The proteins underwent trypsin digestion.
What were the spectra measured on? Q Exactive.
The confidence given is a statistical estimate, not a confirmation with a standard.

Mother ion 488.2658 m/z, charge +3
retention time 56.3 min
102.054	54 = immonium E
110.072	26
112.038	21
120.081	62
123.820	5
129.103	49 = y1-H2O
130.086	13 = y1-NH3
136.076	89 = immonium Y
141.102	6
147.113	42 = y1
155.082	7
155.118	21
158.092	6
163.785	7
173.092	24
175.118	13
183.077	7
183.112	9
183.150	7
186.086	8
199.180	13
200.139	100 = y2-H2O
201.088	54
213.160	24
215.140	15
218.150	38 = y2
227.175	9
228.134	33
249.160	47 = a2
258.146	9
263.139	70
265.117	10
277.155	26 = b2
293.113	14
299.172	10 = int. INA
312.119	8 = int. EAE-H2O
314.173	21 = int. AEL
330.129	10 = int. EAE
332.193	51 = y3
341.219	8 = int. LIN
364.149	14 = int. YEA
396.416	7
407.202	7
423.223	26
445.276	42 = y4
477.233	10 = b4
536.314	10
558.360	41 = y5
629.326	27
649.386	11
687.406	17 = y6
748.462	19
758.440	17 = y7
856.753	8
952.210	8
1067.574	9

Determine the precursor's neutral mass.
1461.776 Da, the result of (m/z minus 1.00728) times 3.

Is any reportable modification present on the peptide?
Nope.

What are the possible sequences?
LYEAEVAELINAK
Match confidence: 0.99
Alternatives: nothing close